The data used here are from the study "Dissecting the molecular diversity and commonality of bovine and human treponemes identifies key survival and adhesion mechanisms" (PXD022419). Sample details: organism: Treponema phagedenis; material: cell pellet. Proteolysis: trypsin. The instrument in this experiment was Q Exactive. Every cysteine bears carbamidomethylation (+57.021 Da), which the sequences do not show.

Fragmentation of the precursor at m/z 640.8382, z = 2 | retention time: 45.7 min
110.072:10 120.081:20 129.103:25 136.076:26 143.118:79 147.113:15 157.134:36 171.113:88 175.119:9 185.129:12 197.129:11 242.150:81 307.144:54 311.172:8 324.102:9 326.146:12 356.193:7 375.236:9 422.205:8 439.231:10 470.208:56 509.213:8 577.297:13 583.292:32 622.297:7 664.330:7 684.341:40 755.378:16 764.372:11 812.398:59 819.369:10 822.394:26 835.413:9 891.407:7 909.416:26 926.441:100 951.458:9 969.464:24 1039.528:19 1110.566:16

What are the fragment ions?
{"147.113": "y1", "307.144": "y2", "470.208": "y3", "583.292": "y4", "684.341": "y5", "755.378": "y6", "812.398": "y7", "926.441": "y8", "1039.528": "y9", "1110.566": "y10", "171.113": "b2", "242.150": "b3", "129.103": "y1-H2O", "909.416": "y8-NH3", "143.118": "a2", "157.134": "internal IA-CO", "185.129": "internal IA", "324.102": "internal YC", "356.193": "internal AING", "136.076": "Imm-Y"}

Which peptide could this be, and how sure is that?
GIAINGATLYCK, near certain
Likely interfering peptide: NQHEINTLFGTSSDISR, charge 3, m/z 640.31; its peaks: y1 175.119, y3 375.236, b4 509.213, y5 577.297, b5 622.297, y6 664.330, y8 822.394, y9 969.464